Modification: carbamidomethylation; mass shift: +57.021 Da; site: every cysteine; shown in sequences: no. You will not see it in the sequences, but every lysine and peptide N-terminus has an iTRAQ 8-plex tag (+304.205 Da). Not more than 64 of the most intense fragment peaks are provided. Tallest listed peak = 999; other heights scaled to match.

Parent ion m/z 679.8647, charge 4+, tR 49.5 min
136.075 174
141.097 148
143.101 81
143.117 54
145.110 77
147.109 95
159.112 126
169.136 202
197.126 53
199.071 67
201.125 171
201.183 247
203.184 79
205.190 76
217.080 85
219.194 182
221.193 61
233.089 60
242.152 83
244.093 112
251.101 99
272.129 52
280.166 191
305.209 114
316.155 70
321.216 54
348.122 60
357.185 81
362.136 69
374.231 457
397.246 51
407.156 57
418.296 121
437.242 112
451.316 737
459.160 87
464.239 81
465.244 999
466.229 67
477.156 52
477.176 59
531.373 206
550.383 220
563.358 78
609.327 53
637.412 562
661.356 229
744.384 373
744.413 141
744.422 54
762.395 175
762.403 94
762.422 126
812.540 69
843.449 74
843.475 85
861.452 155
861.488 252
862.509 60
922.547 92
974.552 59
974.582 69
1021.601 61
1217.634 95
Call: CPVTVLQDYSEVVN[+0.9840]GISVK
Estimated confidence: 95%
Chemical formula: C106[13C]14H198N28[15N]2O38S
Theoretical neutral mass: 2715.4614 Da
Precursor mass error: -11.7 ppm
Matched intensity: 50%
Bonds covered: 11 of 18
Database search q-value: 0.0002
Source protein: Uncharacterized protein (Ahy_B05g074262, A0A444YYD4)
Organism: Arachis hypogaea
Precursor neutral mass: 2715.430 Da
Residues whose order the peaks leave open: P2-V3, Q7-D8, Y9-V12, N14-I16
Peak assignments:
y_1+: 451.316
y_2+: 550.383
y_3+: 637.412
y_6+: 922.547
y_7+: 1021.601
b_1+: 465.244
b_3+: 661.356
b_4+: 762.403
b_5+: 861.488
b_6+: 974.552
b_8+: 1217.634
b_4-H2O+: 744.384
b_5-H2O+: 843.475
a_1+: 437.242
internal-PV: 197.126
internal-SE-H2O: 199.071
internal-SE: 217.080
internal-YS-H2O: 233.089
internal-YS: 251.101
imm(Y): 136.075
intact tag: 305.209

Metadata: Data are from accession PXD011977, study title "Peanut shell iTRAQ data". Sampled organism(s): Arachis hypogaea. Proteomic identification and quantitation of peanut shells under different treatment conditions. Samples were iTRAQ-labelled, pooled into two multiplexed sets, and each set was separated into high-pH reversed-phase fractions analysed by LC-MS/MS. Conditions of this sample: run type: fraction series; material: shell; extract: high-pH reversed-phase peptide fraction; itraq channels: mixed treatment conditions. Peptides were generated by digestion with trypsin. Instrument: TripleTOF 5600.